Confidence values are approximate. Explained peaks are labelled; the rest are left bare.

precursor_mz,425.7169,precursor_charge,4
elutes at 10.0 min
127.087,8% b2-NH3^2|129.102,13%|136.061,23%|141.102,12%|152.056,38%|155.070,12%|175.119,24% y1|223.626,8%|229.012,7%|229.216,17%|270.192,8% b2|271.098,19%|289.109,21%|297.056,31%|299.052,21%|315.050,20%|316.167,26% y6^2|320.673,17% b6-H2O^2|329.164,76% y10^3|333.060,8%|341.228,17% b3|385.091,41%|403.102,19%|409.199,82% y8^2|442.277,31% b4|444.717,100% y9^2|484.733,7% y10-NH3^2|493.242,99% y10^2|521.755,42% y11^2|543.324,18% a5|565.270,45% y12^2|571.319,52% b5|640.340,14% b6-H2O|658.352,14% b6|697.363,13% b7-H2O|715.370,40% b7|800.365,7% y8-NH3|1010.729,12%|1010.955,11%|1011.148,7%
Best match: RLATESGPAGEGGGRER
Match probability: 99%
Other contenders: n/a
Formula: C67H114N26O26 | Monoisotopic mass: 1698.8398 Da | Precursor mass error: -0.7 ppm | Share of listed intensity explained: 68% | Cleavages seen: 10 of 16 | Source protein: Small ribosomal subunit protein uS3 (rpsC, B8H4E0) | Observed mass: 1698.838 Da

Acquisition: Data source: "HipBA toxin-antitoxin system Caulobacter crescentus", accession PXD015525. Organism of origin: Caulobacter vibrioides NA1000. Recorded for this sample: strain: NA1000; material: cells; genotype: wild type; time: exponential phase; medium: PYE; extract: SCX fraction, IMAC phosphopeptide enrichment. Protease: trypsin. Fragmentation by HCD; spectra measured on Q Exactive.